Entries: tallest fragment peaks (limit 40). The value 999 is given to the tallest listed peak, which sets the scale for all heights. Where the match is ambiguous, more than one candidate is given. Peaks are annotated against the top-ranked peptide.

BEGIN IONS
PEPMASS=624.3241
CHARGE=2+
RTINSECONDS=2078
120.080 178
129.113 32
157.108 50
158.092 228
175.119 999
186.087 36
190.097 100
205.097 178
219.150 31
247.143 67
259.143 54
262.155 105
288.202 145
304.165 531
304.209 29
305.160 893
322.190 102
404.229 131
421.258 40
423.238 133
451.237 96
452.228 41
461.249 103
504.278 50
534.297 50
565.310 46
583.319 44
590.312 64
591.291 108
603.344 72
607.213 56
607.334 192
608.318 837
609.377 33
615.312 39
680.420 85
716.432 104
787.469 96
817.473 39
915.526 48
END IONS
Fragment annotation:
ion	m/z
y1 +R	175.119
y2 +L	288.202
y4 +TD	504.278
y5 +V	603.344
y6 +L	716.432
y7 +A	787.469
y8 +Q	915.526
b2 +AN	186.087
y1-H2O	157.108
a2	158.092
parent-H2O++	615.312
immonium R	129.113
Top hit: ANM[+15.9949]QALVTDLR
How sure: secure
Runners-up: none close
Modifications: oxidation on M3; Theoretical neutral mass: 1246.6340 Da; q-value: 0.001; From protein: Propionyl CoA carboxylase beta subunit (lpg1827, Q5ZUH1); Protein positions: 20-30; Organism: Legionella pneumophila; Cleavage: one end was not made by the enzyme; Residues whose order the peaks leave open: A1-N2, T8-D9

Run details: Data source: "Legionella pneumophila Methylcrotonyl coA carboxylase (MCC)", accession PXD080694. Species listed for the study: Legionella pneumophila subsp. pneumophila and Legionella pneumophila subsp. pneumophila str. Philadelphia 1. Conditions of this sample: strain: Philadelphia 1 (ATCC 33152); extract: StrepXT affinity purification, SDS-PAGE gel band. The digesting enzyme was trypsin. Tandem mass spectra were obtained on Orbitrap Exploris 240.